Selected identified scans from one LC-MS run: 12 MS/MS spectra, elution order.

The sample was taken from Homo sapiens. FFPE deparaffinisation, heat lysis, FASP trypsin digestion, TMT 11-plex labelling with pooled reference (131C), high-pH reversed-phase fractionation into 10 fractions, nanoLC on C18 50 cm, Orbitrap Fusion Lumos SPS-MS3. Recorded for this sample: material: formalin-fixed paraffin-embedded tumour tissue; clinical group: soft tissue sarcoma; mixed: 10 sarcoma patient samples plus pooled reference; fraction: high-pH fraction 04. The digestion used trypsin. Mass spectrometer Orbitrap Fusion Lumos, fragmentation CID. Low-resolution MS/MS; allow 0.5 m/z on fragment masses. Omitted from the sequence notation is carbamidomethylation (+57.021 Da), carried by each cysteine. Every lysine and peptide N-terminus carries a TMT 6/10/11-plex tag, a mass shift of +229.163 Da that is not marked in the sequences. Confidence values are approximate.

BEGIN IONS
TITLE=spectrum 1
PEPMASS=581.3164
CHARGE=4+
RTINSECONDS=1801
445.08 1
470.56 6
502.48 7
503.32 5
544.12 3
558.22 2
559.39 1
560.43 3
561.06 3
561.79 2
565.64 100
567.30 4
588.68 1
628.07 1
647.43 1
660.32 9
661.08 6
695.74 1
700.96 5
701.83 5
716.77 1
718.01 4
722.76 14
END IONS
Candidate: RPM[Oxidation]EEDGEEKSPSK
Conf.: 90%
Peak identities: 560.43: y3, 718.01: y9++

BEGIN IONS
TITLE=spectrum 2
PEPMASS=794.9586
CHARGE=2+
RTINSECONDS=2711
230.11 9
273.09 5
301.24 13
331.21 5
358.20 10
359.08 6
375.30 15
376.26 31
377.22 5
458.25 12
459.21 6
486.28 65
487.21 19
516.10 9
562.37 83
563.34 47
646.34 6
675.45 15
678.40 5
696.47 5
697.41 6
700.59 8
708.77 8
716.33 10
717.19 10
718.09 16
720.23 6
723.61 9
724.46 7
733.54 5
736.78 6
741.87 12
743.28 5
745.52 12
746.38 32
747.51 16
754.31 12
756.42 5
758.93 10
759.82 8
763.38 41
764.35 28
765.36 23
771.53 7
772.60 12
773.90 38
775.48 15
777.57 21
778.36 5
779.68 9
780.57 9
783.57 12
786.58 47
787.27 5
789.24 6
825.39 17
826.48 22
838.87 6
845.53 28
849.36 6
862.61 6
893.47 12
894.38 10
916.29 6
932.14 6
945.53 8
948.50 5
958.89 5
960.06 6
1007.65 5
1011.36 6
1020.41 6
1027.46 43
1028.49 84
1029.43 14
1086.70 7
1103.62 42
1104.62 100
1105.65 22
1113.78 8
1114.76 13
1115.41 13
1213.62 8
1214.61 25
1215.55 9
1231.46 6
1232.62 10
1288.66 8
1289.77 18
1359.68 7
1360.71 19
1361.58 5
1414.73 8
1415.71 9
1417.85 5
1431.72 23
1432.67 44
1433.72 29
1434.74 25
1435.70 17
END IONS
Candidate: AGQPLESDSVK
Conf.: 99%
Peak identities: 301.24: b1, 358.20: b2, 376.26: y1, 377.22: y1 isotope, 458.25: a3, 486.28: b3, 487.21: b3 isotope, 562.37: y3, 678.40: b5-H2O, 696.47: b5, 825.39: b6, 893.47: y6, 1027.46: b8, 1103.62: y8, 1213.62: b10, 1214.61: y9-NH3, 1215.55: y9-NH3 isotope, 1288.66: y10

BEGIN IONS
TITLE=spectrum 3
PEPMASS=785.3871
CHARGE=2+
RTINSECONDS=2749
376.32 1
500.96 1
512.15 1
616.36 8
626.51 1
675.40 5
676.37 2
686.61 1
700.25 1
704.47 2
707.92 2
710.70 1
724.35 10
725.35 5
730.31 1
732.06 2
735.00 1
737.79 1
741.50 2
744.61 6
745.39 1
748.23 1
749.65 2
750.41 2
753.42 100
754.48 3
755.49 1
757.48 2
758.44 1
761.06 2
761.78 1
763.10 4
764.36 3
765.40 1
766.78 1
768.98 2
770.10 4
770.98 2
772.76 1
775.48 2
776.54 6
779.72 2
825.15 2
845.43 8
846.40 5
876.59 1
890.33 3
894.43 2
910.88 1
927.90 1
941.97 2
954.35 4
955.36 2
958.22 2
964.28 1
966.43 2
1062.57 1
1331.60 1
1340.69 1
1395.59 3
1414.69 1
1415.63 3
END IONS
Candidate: TIGDM[Oxidation]FQNQDR
Conf.: 90%
Peak identities: 616.36: b4, 763.10: b5, 776.54: p-H2O++, 954.35: y7, 955.36: y7 isotope, 1395.59: b10

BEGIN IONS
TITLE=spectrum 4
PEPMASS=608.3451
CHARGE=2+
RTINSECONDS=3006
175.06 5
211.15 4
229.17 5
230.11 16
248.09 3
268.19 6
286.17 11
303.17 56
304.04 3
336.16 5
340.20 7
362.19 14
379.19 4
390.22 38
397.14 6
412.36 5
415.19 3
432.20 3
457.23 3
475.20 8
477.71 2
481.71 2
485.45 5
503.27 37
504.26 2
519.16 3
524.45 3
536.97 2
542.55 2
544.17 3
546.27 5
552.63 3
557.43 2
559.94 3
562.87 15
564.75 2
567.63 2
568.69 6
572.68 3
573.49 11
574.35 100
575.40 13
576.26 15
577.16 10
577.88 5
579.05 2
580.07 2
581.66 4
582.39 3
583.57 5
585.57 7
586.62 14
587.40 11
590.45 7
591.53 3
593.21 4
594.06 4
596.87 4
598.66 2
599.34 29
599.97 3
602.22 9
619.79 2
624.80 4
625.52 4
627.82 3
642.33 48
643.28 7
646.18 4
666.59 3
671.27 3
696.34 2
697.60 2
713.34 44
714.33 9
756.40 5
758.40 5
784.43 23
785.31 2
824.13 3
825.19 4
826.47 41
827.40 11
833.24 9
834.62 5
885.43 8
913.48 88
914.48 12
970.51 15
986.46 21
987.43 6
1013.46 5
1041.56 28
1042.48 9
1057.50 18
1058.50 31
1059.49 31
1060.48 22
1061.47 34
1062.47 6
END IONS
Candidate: CLAPLEGAR
Conf.: 99%
Peak identities: 175.06: y1, 229.17: y2-NH3, 286.17: y3-NH3, 303.17: y3, 362.19: a1, 390.22: b1, 415.19: y4-NH3, 432.20: y4, 475.20: a2, 503.27: b2, 504.26: b2 isotope, 546.27: a3, 574.35: b3, 575.40: b3 isotope, 599.34: p-H2O++, 642.33: y6, 643.28: y6 isotope, 671.27: b4, 696.34: y7-NH3, 713.34: y7, 714.33: y7 isotope, 756.40: a5, 784.43: b5, 785.31: b5 isotope, 826.47: y8, 827.40: y8 isotope, 913.48: b6, 914.48: b6 isotope, 970.51: b7, 1041.56: b8, 1042.48: b8 isotope

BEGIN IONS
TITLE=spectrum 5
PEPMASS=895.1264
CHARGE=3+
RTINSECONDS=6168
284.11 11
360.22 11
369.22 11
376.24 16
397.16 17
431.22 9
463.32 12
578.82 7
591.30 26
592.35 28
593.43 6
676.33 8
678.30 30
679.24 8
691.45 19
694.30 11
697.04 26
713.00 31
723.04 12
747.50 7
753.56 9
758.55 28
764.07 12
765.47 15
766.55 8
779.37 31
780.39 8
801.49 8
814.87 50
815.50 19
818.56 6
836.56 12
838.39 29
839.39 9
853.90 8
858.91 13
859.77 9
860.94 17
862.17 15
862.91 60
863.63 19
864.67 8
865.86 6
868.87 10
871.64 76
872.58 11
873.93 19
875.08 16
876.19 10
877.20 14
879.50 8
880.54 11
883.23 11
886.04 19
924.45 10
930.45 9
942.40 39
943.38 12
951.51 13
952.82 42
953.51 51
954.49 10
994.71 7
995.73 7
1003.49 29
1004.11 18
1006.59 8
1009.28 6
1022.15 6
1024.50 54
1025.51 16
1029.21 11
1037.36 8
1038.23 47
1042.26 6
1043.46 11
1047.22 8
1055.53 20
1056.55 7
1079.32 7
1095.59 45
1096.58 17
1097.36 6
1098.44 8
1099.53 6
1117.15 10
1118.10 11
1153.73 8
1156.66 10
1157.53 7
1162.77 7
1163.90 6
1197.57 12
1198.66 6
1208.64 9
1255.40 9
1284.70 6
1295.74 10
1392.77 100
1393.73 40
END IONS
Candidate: LNEESGALLQCALLYTSCAGQR
Conf.: 99%
Peak identities: 360.22: y3, 431.22: y4, 578.82: b9++, 591.30: y5, 678.30: y6, 679.24: y6 isotope, 723.04: b11++, 758.55: b12++, 779.37: y7, 780.39: y7 isotope, 814.87: b13++, 871.64: b14++, 924.45: y8-H2O, 930.45: b7, 942.40: y8, 943.38: y8 isotope, 952.82: b15++, 994.71: b16-H2O++, 1003.49: b16++, 1038.23: b17-H2O++, 1047.22: b17++, 1055.53: y9, 1056.55: y9 isotope, 1118.10: b18-H2O++, 1153.73: b19-H2O++, 1156.66: b9, 1157.53: b9 isotope, 1255.40: b21++, 1284.70: b10

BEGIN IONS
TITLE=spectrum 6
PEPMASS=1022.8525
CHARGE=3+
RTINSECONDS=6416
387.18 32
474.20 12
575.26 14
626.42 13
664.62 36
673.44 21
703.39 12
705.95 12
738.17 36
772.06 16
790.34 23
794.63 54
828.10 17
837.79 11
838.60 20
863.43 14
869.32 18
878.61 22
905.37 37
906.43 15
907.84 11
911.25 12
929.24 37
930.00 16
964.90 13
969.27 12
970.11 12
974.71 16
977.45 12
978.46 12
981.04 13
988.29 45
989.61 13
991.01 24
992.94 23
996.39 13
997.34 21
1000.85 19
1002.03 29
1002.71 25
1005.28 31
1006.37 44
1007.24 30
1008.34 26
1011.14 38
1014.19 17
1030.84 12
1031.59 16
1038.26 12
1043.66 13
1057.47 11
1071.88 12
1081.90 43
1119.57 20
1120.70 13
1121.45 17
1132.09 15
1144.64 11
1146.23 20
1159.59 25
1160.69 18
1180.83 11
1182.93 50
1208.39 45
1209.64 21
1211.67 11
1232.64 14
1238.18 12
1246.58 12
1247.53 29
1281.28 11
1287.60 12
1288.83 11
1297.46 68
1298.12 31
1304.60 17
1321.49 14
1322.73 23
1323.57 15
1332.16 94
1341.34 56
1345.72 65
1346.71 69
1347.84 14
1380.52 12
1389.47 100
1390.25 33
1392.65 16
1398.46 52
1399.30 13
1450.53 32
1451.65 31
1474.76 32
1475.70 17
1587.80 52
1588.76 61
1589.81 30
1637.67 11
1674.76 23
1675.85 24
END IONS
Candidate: TPVVQEFESVELSCIITDSQTSDPR
Conf.: 99%
Peak identities: 387.18: y3, 474.20: y4, 575.26: y5, 626.42: b4, 703.39: y6, 790.34: y7, 794.63: b12++, 905.37: y8, 906.43: y8 isotope, 911.25: y16++, 974.71: b15++, 1006.37: y9, 1007.24: y9 isotope, 1081.90: b17++, 1119.57: y10, 1120.70: y10 isotope, 1159.59: b8, 1160.69: b8 isotope, 1182.93: b19++, 1232.64: y11, 1246.58: b9 or b20++, 1297.46: b21++, 1345.72: b10, 1392.65: y12, 1398.46: b23++, 1474.76: b11, 1475.70: b11 isotope, 1587.80: b12, 1588.76: b12 isotope

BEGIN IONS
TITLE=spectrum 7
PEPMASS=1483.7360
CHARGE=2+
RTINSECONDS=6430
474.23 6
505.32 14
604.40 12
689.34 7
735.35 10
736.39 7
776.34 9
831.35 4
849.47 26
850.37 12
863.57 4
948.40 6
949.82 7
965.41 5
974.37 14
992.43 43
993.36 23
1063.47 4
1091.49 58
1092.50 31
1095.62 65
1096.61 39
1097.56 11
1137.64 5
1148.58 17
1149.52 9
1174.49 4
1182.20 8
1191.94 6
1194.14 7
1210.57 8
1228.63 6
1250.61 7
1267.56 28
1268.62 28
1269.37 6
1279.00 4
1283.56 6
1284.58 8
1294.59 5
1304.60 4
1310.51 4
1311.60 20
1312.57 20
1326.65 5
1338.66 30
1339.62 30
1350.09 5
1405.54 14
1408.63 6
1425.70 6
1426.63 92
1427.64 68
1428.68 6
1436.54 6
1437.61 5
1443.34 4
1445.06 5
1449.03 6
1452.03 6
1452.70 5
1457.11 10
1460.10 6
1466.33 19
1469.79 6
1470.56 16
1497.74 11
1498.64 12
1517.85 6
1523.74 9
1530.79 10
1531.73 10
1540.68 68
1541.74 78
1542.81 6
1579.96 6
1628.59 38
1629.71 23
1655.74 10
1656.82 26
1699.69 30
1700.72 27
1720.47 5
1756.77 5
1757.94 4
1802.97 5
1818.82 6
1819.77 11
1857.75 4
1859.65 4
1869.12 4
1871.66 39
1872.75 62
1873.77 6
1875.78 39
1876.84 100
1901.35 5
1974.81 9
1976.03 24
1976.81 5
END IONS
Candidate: IMQSSSEVGYDAMAGDFVNMVEK
Conf.: 99%
Peak identities: 474.23: b2, 505.32: y2, 604.40: y3, 689.34: b4, 735.35: y4, 776.34: b5, 831.35: y5-H2O, 849.47: y5, 850.37: y5 isotope, 948.40: y6, 974.37: b7-H2O, 992.43: b7, 993.36: b7 isotope, 1063.47: a8, 1091.49: b8, 1092.50: b8 isotope, 1095.62: y7, 1096.61: y7 isotope, 1148.58: b9, 1149.52: b9 isotope, 1210.57: y8, 1250.61: y9-NH3, 1267.56: y9, 1268.62: y9 isotope, 1283.56: a10, 1294.59: b10-NH3, 1311.60: b10, 1312.57: y22++, 1338.66: y10, 1339.62: y10 isotope, 1408.63: b11-H2O, 1426.63: b11, 1427.64: b11 isotope, 1452.70: y11-NH3, 1469.79: y11, 1497.74: b12, 1498.64: b12 isotope, 1523.74: y12-NH3, 1540.68: y12, 1541.74: y12 isotope, 1628.59: b13, 1629.71: b13 isotope, 1655.74: y13, 1699.69: b14, 1700.72: b14 isotope, 1756.77: b15, 1757.94: b15 isotope, 1818.82: y14, 1857.75: y15-H2O, 1871.66: b16, 1875.78: y15, 1974.81: y16

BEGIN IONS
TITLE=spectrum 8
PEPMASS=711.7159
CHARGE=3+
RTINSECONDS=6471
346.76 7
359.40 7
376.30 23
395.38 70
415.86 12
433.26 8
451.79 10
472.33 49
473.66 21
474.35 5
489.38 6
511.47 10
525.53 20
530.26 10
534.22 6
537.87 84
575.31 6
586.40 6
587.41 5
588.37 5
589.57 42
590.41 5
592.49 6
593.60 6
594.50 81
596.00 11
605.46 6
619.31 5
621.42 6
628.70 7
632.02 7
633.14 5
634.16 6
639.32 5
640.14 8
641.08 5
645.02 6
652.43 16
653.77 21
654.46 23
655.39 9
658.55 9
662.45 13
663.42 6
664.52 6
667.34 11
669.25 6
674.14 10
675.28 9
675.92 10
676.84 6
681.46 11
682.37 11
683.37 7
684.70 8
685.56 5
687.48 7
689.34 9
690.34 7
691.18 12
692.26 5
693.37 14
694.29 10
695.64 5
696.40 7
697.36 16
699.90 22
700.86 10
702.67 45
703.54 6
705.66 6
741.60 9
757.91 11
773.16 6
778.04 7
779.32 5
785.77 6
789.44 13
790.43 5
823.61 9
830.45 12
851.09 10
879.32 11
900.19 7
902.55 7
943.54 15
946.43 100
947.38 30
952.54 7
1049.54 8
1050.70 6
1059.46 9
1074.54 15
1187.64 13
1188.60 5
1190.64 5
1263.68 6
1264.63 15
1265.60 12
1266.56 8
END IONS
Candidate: ELNMIIMLPDETTDLR
Conf.: 99%
Peak identities: 472.33: b2, 473.66: y8++, 530.26: y9++, 537.87: b7++, 586.40: b3, 594.50: b8++, 596.00: y10++, 652.43: y11++, 689.34: a4, 830.45: b5, 943.54: b6, 946.43: y8, 947.38: y8 isotope, 1059.46: y9, 1074.54: b7, 1187.64: b8, 1188.60: b8 isotope, 1190.64: y10

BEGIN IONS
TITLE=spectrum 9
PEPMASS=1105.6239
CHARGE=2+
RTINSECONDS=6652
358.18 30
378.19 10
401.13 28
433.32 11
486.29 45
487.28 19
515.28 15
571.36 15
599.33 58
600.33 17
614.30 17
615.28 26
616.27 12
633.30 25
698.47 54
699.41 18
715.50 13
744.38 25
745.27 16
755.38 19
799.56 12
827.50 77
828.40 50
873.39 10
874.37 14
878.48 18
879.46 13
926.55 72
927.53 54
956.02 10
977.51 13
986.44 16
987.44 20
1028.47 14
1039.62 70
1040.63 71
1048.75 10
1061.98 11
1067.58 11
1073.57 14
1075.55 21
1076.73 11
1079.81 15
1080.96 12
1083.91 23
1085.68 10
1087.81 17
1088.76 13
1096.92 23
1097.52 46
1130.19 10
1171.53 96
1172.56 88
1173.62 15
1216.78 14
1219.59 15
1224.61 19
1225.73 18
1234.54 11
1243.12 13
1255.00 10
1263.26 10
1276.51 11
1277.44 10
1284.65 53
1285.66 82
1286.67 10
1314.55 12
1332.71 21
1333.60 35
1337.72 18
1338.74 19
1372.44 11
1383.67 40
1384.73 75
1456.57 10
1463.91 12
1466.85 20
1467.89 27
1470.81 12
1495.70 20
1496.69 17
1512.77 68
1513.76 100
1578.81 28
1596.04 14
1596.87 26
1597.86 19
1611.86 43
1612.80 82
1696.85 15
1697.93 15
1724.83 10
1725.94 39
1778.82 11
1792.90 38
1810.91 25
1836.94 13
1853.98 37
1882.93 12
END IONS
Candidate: QQLVEVIGQLEETLPER
Conf.: 99%
Peak identities: 358.18: b1, 401.13: y3, 486.29: b2, 487.28: b2 isotope, 571.36: a3, 599.33: b3, 600.33: b3 isotope, 615.28: y5, 616.27: y5 isotope, 698.47: b4, 699.41: b4 isotope, 744.38: y6, 745.27: y6 isotope, 799.56: a5, 827.50: b5, 828.40: b5 isotope, 873.39: y7, 926.55: b6, 927.53: b6 isotope, 986.44: y8, 1039.62: b7, 1171.53: y10, 1172.56: y10 isotope, 1224.61: b9, 1225.73: b9 isotope, 1284.65: y11, 1337.72: b10, 1383.67: y12, 1466.85: b11, 1495.70: y13-NH3, 1496.69: y13-NH3 isotope, 1512.77: y13, 1578.81: b12-NH3, 1611.86: y14, 1696.85: b13, 1697.93: b13 isotope, 1724.83: y15

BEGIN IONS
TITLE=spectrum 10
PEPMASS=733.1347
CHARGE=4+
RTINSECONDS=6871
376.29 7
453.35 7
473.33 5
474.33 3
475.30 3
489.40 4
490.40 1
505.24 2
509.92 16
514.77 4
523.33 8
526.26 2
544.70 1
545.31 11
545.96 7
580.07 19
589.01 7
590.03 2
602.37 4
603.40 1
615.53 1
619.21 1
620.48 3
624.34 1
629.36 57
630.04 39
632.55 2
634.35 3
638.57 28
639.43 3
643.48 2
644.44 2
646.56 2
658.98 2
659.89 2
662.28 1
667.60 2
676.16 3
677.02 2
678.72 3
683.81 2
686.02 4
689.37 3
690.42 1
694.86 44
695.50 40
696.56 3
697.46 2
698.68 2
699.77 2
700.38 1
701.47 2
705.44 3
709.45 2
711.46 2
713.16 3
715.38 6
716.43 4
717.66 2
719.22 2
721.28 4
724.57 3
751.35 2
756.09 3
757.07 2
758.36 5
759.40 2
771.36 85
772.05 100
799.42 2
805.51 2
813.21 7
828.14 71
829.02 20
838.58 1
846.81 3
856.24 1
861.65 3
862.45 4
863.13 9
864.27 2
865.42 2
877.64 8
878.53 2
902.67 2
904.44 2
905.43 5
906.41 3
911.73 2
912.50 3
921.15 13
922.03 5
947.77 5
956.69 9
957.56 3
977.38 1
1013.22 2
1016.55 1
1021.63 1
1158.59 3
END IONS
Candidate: DADVQFLASVLPPDTDPAFFEHLR
Conf.: 99%
Peak identities: 509.92: b7++, 545.31: b8++, 758.36: b5, 759.40: b5 isotope, 771.36: y13++, 828.14: y14++, 877.64: y15++, 905.43: b6, 906.41: b6 isotope, 921.15: y16++, 956.69: y17++, 1158.59: b9-H2O

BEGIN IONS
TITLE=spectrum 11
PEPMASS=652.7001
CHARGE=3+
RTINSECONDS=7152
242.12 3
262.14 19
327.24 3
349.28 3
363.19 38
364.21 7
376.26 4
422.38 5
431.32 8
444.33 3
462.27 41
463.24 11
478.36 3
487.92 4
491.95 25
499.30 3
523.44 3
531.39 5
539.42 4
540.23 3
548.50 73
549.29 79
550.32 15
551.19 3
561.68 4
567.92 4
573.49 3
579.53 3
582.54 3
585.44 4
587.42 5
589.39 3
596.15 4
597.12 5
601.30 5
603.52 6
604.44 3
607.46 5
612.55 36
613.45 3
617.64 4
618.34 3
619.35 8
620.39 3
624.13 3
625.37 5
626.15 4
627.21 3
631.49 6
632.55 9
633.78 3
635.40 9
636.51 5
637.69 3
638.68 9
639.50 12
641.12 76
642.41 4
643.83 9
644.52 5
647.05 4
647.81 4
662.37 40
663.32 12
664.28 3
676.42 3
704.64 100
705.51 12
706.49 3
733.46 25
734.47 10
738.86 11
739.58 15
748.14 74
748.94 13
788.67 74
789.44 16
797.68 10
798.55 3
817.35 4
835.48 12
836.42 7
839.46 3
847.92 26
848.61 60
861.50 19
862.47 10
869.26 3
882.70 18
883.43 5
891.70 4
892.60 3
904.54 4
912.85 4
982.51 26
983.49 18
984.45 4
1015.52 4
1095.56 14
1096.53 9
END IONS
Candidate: IEFSEFIQALSVTSR
Conf.: 99%
Peak identities: 262.14: y2, 363.19: y3, 364.21: y3 isotope, 431.32: y8++, 462.27: y4, 463.24: y4 isotope, 487.92: y9++, 491.95: b6++, 548.50: b7++, 549.29: y5, 550.32: y5 isotope, 601.30: b3-H2O, 612.55: b8++, 619.35: b3, 620.39: b3 isotope, 662.37: y6, 663.32: y6 isotope, 704.64: b10++, 733.46: y7, 734.47: y7 isotope, 738.86: b11-H2O++, 748.14: b11++, 788.67: b12-H2O++, 797.68: b12++, 835.48: b5, 836.42: b5 isotope, 847.92: b13++, 861.50: y8, 862.47: y8 isotope, 882.70: b14-H2O++, 982.51: b6, 983.49: b6 isotope, 1095.56: b7, 1096.53: b7 isotope

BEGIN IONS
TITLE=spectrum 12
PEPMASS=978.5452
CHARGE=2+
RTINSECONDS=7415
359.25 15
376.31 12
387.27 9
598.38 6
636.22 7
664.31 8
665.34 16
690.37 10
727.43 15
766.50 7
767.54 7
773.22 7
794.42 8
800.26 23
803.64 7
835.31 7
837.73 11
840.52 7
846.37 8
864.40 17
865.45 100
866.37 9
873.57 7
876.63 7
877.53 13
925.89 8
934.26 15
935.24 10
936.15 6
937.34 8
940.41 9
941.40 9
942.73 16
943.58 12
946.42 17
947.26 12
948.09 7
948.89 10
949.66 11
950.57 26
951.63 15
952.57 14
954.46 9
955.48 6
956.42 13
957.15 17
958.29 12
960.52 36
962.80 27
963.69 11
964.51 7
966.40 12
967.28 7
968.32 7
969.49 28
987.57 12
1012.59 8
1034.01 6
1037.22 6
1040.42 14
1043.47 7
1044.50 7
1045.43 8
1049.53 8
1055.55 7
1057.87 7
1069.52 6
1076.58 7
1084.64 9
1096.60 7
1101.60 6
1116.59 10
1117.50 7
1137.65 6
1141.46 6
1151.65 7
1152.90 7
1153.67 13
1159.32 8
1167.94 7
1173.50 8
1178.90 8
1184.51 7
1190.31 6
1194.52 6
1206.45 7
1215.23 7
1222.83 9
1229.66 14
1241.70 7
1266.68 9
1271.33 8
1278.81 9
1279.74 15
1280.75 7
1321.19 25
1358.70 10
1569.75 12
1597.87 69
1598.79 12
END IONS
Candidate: EPAAEIEALLGMDLVR
Conf.: 99%
Peak identities: 359.25: b1, 387.27: y3, 598.38: b4, 690.37: y6, 727.43: b5, 840.52: b6, 969.49: b7, 987.57: y9, 1012.59: a8, 1040.42: b8, 1116.59: y10, 1117.50: y10 isotope, 1153.67: b9, 1229.66: y11, 1266.68: b10, 1358.70: y12, 1569.75: b13, 1597.87: y15, 1598.79: y15 isotope